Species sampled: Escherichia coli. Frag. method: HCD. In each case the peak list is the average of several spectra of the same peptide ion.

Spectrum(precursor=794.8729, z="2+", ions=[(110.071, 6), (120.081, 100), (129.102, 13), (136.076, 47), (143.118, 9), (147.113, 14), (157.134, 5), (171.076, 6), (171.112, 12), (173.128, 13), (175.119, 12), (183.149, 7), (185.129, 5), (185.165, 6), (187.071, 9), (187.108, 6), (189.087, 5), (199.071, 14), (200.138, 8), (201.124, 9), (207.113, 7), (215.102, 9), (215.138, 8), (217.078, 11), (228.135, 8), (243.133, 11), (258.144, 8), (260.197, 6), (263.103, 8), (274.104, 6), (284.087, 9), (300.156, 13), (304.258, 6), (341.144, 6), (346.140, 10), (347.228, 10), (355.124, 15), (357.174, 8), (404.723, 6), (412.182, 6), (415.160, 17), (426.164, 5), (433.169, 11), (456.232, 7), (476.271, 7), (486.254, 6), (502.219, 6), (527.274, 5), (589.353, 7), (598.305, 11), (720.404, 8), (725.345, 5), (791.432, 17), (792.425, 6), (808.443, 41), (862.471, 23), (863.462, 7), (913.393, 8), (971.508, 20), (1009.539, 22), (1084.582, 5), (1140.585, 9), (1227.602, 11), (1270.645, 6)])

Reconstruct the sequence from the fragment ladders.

Since the precursor at m/z 794.8729 has charge 2+, its neutral mass is 1587.731 Da.

y ladder (C-terminus first), start = water + proton (19.018):
y1 147.113: +128.095 = K
y2 260.197: +113.084 = L/I
y3 347.228: +87.031 = S
y4 476.271: +129.043 = E
y5 589.353: +113.082 = L/I
y7 791.432: +202.079 = a gap that may be A + M, or C + V, or T + T (this step gives no order)
y8 862.471: +71.039 = A
y9 1009.539: +147.068 = F
Whole peptide (MH+) minus the last y ion: 579.20 = a gap, left open

Starting from a proton (1.007), the b series reads from the N-terminus:
b 199.071: +198.064 = a gap, left open
b 346.140: +147.069 = F
b 433.169: +87.029 = S

Across the two ladders, b 433.169 to the complement of y 1009.539: 147.04 = M(+15.99)

That gives [198.064]FSM(ox)FA[202.079]LESLK; these steps do not settle the rest. L stands for leucine or isoleucine, which have the same mass.

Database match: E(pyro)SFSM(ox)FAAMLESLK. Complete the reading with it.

- E(pyro)S: calculated 198.064, observed 198.064
- AM: calculated 202.078, observed 202.079
The peptide's calculated mass is 1587.731 Da.

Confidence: 99%
Fragment assignments: 120.081 Imm-F, 862.471 y8, 1009.539 y9, 791.432 y7, 415.160 b4-H2O, 147.113 y1, 199.071 b2, 129.102 y1-H2O, 433.169 b4, 346.140 b3, 347.228 y3, 589.353 y5, 863.462 y8 M+1, 476.271 y4, 792.425 y7 M+1, 171.076 a2, 260.197 y2